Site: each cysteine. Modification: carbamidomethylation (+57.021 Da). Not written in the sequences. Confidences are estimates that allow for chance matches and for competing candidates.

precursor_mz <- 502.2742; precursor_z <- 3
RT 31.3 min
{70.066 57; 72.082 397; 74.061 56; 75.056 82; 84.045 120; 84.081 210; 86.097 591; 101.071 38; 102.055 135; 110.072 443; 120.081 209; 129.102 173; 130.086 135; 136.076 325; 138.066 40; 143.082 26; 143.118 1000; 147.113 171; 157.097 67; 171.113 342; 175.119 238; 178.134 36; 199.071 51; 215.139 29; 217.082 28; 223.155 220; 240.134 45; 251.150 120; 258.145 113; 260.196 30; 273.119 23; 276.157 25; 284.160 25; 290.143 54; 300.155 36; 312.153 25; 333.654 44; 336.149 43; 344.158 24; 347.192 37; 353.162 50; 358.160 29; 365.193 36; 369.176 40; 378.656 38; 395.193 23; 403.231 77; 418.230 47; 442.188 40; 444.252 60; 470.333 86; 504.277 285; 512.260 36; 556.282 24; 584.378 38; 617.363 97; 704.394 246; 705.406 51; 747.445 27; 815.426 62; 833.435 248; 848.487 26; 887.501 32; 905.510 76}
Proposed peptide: unassigned
Some peaks fit a peptide that may have been co-isolated: VGTYNPLLK, 2+, precursor 502.79. Ions: y1 147.113, b2 157.097, b3 258.145, y2 260.196, y4 470.333, y5 584.378, y6 747.445, y7 848.487, y8 905.510

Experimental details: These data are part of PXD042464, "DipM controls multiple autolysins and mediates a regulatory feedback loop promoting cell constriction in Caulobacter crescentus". Species sampled: Caulobacter vibrioides. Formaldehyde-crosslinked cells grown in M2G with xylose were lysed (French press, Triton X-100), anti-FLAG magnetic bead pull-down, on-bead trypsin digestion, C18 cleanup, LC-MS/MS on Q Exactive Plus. Recorded for this sample: strain: NA1000 derivative; material: cells; extract: anti-FLAG co-immunoprecipitation after formaldehyde crosslinking. Proteins were subjected to digestion with trypsin. Instrument = Q Exactive Plus; fragmentation = HCD.